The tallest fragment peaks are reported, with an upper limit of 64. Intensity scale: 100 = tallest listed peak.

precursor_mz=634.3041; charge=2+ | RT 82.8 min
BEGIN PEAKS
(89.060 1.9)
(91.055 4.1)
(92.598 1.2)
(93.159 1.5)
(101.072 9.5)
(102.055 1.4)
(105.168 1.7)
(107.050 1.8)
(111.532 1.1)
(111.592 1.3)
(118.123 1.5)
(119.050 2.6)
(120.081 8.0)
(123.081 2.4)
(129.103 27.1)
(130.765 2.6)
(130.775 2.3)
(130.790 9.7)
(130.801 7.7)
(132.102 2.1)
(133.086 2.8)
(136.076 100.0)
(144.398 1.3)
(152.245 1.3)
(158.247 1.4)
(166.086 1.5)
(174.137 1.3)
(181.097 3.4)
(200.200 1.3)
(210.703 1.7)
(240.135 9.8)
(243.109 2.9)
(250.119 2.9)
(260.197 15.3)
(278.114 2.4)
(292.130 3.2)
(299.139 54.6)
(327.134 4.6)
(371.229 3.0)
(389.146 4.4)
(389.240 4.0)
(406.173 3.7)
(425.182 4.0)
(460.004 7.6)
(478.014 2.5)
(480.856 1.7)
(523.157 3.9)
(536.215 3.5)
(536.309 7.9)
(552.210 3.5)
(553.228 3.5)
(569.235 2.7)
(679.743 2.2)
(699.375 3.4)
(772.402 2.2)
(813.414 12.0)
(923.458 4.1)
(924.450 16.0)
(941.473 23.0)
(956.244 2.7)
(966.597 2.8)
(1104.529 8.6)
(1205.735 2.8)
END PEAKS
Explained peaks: 132.102 [y1]; 260.197 [y2]; 389.240 [y3]; 536.309 [y4]; 699.375 [y5]; 813.414 [y6]; 941.473 [y7]; 1104.529 [y8]; 327.134 [b2]; 569.235 [b4]; 371.229 [y3-H2O]; 923.458 [y7-H2O]; 924.450 [y7-NH3]; 552.210 [b4-NH3]; 299.139 [a2]; 243.109 [int QN]; 250.119 [int NY-CO]; 278.114 [int NY]; 292.130 [int YQ]; 406.173 [int YQN]; 425.182 [int NYF]; 101.072 [Q immonium]; 102.055 [E immonium]; 120.081 [F immonium]; 136.076 [Y immonium]
Proposed peptide: YYQNYFEKL - confident
Mods: none
Formula: C62H82N12O17
Monoisotopic mass: 1266.5921 Da
Error: +1.2 ppm
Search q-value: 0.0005
Organism: Homo sapiens
Measured neutral mass: 1266.594 Da
Order not shown by the fragments: none

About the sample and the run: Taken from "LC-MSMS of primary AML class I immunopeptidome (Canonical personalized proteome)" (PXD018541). The biological source of the sample is Homo sapiens. The sample: material: leukemic blasts; clinical group: acute myeloid leukemia; extract: MHC class I peptides. The peptides were not produced by a protease digestion step. Data were collected on Q Exactive HF.